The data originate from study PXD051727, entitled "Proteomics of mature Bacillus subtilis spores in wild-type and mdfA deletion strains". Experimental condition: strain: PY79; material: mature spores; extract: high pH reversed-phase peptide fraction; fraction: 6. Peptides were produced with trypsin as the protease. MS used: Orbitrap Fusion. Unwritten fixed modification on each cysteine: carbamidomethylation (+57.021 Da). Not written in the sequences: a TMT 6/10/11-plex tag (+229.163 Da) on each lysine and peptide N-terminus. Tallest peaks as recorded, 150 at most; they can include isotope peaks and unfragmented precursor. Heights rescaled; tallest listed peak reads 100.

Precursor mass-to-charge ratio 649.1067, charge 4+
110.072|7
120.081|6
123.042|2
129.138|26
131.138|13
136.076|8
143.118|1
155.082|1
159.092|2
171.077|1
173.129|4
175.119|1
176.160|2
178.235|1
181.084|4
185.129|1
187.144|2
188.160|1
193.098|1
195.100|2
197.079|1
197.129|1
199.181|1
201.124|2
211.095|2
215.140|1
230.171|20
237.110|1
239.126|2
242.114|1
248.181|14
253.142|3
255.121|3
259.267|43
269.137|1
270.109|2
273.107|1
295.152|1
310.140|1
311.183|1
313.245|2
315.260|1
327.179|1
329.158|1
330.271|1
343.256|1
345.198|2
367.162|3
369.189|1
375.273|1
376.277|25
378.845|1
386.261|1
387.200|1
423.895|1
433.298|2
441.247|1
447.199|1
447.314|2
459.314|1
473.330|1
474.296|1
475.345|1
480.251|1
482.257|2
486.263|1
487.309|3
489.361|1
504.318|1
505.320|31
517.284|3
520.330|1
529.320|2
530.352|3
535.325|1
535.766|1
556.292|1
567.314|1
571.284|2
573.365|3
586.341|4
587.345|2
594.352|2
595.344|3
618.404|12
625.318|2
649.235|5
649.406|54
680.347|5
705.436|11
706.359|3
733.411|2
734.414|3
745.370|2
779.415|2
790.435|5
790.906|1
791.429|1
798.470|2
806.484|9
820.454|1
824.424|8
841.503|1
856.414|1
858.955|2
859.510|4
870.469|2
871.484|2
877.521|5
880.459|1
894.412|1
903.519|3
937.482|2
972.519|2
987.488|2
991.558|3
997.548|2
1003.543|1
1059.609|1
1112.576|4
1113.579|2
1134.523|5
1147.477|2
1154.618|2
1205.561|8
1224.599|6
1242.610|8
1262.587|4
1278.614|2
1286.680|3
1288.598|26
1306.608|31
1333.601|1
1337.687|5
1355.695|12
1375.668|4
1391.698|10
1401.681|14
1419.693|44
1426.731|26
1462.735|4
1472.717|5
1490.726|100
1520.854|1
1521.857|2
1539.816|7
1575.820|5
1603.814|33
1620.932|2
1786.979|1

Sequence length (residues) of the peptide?
It contains 19 residues.

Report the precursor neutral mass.
2592.398 Da, calculated as (m/z − 1.00728) × 4.

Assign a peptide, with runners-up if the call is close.
- DRHADYM(ox)ATLALIATSIEK (98%)

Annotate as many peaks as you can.
1490.726 is b11 | 1419.693 is b10 | 1603.814 is b12 | 1306.608 is b9 | 505.320 is y2 | 1288.598 is b9-H2O | 1426.731 is b11-CH4SO | 129.138 is reporter ion | 376.277 is y1 | 230.171 is tag ion | 1401.681 is b10-H2O | 131.138 is reporter ion | 618.404 is y3 | 1355.695 is b10-CH4SO | 705.436 is y4 | 1391.698 is a10 | 806.484 is y5 | 824.424 is b5 | 136.076 is immonium Y | 1205.561 is b8 | 1242.610 is b9-CH4SO | 1539.816 is b12-CH4SO | 110.072 is immonium H | 1134.523 is b7 | 877.521 is y6 | 1472.717 is b11-H2O | 1575.820 is a12 | 173.129 is int SI-CO | 1462.735 is a11 | 859.510 is y6-H2O | 487.309 is y2-H2O | 1278.614 is a9 | 201.124 is int SI | 987.488 is b6 | 187.144 is int TL-CO | 345.198 is b1 | 858.955 is b13^2+ | 215.140 is int TL | 185.129 is int LA | 197.129 is int TL-H2O | 378.845 is b7^3+

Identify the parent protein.
Adenylosuccinate lyase (purB, P12047), residues 217 to 235.

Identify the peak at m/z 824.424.
The peak at m/z 824.424 belongs to b5, i.e. the first 5 residues (DRHAD), charge 1+.

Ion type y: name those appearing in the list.
y1, y2, y3, y4, y5 and y6.